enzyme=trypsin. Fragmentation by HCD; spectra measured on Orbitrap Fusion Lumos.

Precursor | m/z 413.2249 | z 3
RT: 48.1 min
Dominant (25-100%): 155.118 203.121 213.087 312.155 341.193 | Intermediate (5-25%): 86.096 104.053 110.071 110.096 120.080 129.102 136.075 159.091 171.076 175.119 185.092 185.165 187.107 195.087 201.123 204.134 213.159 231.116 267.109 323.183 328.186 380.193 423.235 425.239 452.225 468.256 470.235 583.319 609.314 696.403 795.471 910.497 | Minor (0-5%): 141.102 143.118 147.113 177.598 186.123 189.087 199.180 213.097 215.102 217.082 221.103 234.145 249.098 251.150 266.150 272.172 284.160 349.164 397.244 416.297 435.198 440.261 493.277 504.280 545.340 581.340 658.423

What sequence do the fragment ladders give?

Precursor m/z 413.2249, charge 3+, neutral mass 1236.653 Da.

The y series goes from the C-terminus, and its starting value is water plus a proton (19.018):
y1 147.113: +128.095 = K
y2 204.134: +57.021 = G
y3 341.193: +137.059 = H
y4 470.235: +129.042 = E
y5 583.319: +113.084 = L/I
y6 696.403: +113.084 = L/I
y7 795.471: +99.068 = V
y8 910.497: +115.026 = D
Subtracting the last y ion from MH+: 327.16 = residues not identified by this step

The steps fix [gap 327.16]DVLLEHGK, where a mass stands for residues that they leave open. L stands for leucine or isoleucine, which have the same mass.

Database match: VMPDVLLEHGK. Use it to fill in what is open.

327.16 Da is VMP, whose residues add up to 327.162.
Total: 1236.654 Da calculated, 1236.653 Da from the precursor.

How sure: 99%
Explained peaks:
a2	203.121
PDV internal	312.155
y3	341.193
y6	696.403
y5	583.319
immonium L/I	86.096
y1-H2O	129.102
immonium H	110.071
y2	204.134
y2-NH3	187.107
y7	795.471
y4	470.235
y4-H2O	452.225
y8	910.497
immonium M	104.053
b2	231.116
LEH internal	380.193
y3-H2O	323.183
PDVL internal	425.239
DVL internal	328.186
y9++	504.280
y1	147.113
y2-H2O	186.123
LLEH internal	493.277